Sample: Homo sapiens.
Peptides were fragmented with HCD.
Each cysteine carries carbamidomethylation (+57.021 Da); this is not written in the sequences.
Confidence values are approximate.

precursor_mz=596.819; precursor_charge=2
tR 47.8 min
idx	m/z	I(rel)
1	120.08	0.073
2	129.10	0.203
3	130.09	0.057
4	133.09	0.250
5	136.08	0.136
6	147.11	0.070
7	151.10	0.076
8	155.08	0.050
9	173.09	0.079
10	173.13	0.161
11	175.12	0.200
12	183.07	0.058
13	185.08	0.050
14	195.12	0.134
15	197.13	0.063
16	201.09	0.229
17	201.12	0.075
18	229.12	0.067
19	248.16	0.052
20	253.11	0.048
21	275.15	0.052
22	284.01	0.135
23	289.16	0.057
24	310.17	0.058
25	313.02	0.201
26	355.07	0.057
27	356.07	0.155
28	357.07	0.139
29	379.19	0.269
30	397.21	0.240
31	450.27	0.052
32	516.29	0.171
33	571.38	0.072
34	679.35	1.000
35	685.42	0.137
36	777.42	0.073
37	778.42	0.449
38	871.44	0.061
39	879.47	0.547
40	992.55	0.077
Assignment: EALTVYNLNR - confident, 99%
PTMs: none; Theoretical neutral mass: 1191.6248 Da; Matched intensity: 57%; Bond coverage: 7 of 9; Source protein: Vacuolar protein sorting-associated protein 45 (VPS45, Q9NRW7); Stretches of unproven order: E1-A2, N7-L8
Peak annotations: 136.08 = imm(Y), 173.09 = a2+, 173.13 = internal TV-CO, 175.12 = y1+, 183.07 = b2-H2O+, 201.09 = b2+, 201.12 = internal TV, 289.16 = y2+, 397.21 = b4-H2O+, 516.29 = y4+, 679.35 = y5+, 778.42 = y6+, 879.47 = y7+, 992.55 = y8+